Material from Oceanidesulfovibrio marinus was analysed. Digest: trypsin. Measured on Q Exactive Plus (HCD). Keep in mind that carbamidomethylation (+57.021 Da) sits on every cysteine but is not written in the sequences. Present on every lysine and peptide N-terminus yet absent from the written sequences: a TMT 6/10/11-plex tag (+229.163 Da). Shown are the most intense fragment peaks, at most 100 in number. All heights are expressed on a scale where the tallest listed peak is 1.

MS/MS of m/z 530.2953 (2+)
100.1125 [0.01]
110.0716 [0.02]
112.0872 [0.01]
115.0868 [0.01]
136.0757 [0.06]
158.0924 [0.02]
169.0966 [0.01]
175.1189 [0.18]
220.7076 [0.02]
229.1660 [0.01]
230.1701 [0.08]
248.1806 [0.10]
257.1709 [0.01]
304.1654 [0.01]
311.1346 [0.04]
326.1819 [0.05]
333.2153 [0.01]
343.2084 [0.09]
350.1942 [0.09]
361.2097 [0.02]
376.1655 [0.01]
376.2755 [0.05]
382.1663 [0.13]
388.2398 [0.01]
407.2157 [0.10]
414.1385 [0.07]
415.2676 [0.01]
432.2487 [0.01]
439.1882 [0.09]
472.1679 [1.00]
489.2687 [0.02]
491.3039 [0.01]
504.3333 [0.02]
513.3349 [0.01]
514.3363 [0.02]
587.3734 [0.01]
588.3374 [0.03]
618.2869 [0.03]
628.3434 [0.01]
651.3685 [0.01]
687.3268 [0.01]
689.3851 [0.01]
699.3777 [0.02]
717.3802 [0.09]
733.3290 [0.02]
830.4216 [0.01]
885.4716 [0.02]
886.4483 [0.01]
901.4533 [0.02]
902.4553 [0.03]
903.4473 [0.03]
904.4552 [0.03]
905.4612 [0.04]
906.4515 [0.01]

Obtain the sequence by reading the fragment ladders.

The precursor, m/z 530.2953 with charge state 2+, has neutral mass 1058.576 Da.

y ladder, starting at 19.018 for water plus a proton, read from the C-terminus:
y1 175.1189: +156.1011 = R
y3 343.2084: +168.0895 = a gap consistent with A + P
y 628.3434: +285.1350 = a gap consistent with E + R, or V + W
y 699.3777: +71.0343 = A
Last y -> MH+ (whole peptide): 360.21 = M with the terminal +229.16

Start at 1.007 (a proton) and follow the b series from the N-terminus:
b1 361.2097: +360.2024 = M with the terminal +229.16
b2 432.2487: +71.0390 = A
b3 489.2687: +57.0200 = G
b4 588.3374: +99.0687 = V
b5 717.3802: +129.0428 = E
b7 885.4716: +168.0914 = a gap consistent with A + P
The gap from the last b ion to the whole peptide (MH+, less water) is 156.10, which corresponds to R

Together the steps give MAGVE[168.0914 Da]R, with each open stretch written as its mass.

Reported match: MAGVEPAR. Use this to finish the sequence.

PA accounts for the 168.0914 gap (calc. 168.090).
The peptide's calculated mass is 1058.575 Da.

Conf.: almost certain
Assignments:
112.0872 immonium R-NH3
158.0924 y1-NH3+
175.1189 y1+
230.1701 cleaved tag
326.1819 y3-NH3+
333.2153 a1+
343.2084 y3+
350.1942 y7++
361.2097 b1+
432.2487 b2+
489.2687 b3+
588.3374 b4+
628.3434 y6+
689.3851 a5+
699.3777 y7+
717.3802 b5+
885.4716 b7+